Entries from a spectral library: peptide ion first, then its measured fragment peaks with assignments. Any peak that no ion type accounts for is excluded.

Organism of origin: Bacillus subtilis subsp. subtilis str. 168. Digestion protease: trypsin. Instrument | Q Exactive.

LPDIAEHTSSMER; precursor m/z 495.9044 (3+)
102.055,8 [imm(E)] 110.071,69 [imm(H)] 157.133,5 [int(IA-28)] 175.119,39 [y1]
183.149,17 [a2] 185.092,30 [int(PD-28)] 185.128,7 [int(IA)] 201.088,7 [int(AE)]
201.124,38 [int(DI-28)] 211.144,14 [b2] 213.087,100 [int(PD)] 229.118,25 [int(DI)]
239.112,6 [int(HT)] 249.098,5 [int(EH-18)] 267.109,9 [int(EH)] 300.154,8 [int(DIA)]
326.171,30 [b3] 338.147,5 [int(AEH)] 397.208,11 [int(PDIA)] 435.204,6 [y3]
515.225,9 [y9-18^2] 522.234,13 [y4] 526.251,7 [b10^2] 580.772,6 [y10^2]
609.266,55 [y5] 629.276,9 [y11-18^2] 638.281,7 [y11^2] 686.810,8 [y12^2]
692.303,6 [y6-18] 710.315,68 [y6] 829.360,31 [y7-18] 847.372,69 [y7]
976.411,25 [y8] 1047.453,40 [y9] 1142.517,12 [y10-18] 1372.606,12 [y12]
Match confidence: confident

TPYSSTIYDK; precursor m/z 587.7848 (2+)
136.077,100 [imm(Y)] 147.113,48 [y1] 171.114,84 [a2] 199.108,44 [b2]
425.203,43 [y3] 537.265,57 [y9^2] 813.404,41 [y7] 976.463,67 [y8]
Match confidence: confident